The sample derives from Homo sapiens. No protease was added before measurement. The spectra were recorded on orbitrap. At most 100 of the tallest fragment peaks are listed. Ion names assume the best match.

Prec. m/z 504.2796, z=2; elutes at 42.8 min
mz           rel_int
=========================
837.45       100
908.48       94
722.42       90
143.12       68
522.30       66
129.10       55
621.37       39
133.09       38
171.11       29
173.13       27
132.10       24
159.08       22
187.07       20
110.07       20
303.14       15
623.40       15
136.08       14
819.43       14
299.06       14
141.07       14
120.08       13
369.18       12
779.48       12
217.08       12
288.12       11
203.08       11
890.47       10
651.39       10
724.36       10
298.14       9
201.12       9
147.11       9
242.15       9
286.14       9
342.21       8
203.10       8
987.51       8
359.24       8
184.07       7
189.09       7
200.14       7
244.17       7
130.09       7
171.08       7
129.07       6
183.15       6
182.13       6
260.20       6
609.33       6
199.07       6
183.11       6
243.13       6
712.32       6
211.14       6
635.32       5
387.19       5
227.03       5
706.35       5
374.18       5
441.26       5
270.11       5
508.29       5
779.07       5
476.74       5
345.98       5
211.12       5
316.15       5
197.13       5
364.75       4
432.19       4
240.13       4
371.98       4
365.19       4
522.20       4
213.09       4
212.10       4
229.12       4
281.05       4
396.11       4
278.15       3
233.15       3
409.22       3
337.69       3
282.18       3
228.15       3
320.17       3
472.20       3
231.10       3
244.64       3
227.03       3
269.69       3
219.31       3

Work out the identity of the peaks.
132.10,y1
359.24,y3
522.30,y4
621.37,y5
722.42,y6
837.45,y7
908.48,y8
171.11,b2
286.14,b3
387.19,b4
342.21,y3-17
819.43,y7-18
890.47,y8-18
369.18,b4-18
143.12,a2
159.08,int(AD-28)
173.13,int(TV-28)
183.11,int(TV-18)
187.07,int(AD)
189.09,int(DT-28)
199.07,int(DT-18)
201.12,int(TV)
217.08,int(DT)
228.15,int(RA)
270.11,int(ADT-18)
288.12,int(ADT)
298.14,int(DTV-18)
316.15,int(DTV)
320.17,int(YR)
136.08,immonium Y

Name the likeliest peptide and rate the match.
- VADTVYRAL - almost certain, 99%

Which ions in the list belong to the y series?
y1, y3, y4, y5, y6, y7 and y8.

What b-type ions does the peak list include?
b2, b3 and b4.